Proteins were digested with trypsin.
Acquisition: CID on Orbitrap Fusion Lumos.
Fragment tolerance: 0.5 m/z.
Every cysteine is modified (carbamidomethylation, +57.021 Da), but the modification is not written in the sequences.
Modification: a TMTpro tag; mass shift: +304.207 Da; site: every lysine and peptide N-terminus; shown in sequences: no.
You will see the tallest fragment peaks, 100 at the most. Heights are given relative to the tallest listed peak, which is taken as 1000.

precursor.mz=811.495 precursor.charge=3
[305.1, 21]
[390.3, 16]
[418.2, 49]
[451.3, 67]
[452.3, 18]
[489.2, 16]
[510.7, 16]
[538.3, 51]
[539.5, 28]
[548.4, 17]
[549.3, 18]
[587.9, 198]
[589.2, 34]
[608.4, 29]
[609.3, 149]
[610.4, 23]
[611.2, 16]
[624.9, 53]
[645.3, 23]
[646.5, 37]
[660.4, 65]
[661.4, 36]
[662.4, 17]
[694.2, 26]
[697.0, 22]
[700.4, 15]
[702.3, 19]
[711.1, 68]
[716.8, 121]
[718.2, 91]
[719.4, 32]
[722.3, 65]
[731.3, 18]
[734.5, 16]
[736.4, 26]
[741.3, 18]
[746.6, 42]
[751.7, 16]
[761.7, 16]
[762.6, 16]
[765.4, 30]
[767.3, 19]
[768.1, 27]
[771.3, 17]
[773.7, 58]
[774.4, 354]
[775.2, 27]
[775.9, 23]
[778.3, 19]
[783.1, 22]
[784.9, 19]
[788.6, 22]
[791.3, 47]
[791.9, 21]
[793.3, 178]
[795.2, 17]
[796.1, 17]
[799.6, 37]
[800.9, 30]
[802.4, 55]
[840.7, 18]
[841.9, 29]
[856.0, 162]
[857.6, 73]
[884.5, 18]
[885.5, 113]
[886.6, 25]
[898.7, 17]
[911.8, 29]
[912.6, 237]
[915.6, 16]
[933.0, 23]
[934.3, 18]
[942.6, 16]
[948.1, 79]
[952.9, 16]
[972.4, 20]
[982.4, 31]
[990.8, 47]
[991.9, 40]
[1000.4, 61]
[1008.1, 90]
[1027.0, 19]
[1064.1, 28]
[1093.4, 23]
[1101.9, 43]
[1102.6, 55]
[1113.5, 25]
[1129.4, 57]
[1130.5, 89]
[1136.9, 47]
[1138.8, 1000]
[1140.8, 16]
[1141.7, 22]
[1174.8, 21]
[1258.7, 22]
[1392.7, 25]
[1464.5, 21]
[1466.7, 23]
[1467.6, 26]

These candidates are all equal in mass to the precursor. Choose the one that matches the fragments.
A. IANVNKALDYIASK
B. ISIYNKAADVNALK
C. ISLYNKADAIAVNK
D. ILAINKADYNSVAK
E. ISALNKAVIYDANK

A, IANVNKALDYIASK. b and y ions that find a matching peak: 22 for A, 5 for B, 7 for C, 6 for D and 8 for E.

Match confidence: 0.99
Explained peaks:
b9++ 774.4
b11++ 912.6
b10++ 856.0
y3 609.3
b8++ 716.8
y5 885.5
y13++ 1008.1
b12++ 948.1
y1 451.3
b7++ 660.4
y4 722.3
y6 1000.4
y2 538.3
b1 418.2
y5 isotope 886.6
y7 1113.5
y3 isotope 610.4
y3++ 305.1
y1 isotope 452.3